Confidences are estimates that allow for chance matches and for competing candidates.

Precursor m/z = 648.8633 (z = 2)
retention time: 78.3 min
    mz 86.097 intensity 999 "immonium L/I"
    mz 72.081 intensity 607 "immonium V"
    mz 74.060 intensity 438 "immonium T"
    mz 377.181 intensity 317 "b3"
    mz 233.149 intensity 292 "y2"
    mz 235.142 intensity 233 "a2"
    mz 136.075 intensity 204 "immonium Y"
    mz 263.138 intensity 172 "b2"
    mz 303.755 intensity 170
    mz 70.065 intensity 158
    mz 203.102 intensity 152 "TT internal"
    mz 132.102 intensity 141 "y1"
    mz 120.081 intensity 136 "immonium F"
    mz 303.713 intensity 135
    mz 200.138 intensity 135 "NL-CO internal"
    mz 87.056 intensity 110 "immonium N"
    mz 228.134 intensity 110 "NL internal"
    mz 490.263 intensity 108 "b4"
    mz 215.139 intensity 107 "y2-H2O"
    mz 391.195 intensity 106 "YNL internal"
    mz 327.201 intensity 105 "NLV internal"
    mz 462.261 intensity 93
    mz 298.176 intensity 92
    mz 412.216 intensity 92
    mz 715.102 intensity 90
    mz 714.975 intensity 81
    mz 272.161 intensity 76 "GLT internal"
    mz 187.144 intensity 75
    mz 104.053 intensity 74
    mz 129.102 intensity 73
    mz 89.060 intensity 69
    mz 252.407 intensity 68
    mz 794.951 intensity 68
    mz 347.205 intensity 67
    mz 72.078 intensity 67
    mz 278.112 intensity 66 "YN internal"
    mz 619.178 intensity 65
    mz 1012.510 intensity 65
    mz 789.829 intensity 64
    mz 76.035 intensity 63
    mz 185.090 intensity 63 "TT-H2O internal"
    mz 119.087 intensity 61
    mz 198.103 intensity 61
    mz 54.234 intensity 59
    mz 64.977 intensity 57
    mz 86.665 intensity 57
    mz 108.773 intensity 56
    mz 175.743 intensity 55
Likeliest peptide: VYNLVFGGLTTL
Chance of being right: 75%

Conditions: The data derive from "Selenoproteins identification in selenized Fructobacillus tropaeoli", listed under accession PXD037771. Species of origin: Fructobacillus tropaeoli. Conditions of this sample: strain: CRL 2034; material: cell-free extract; medium: MRSf; time: 24 h growth; extract: size-exclusion chromatography selenium peak fraction, trypsin digest. Protease for the digest: trypsin. Spectra were recorded on Q Exactive HF using HCD fragmentation.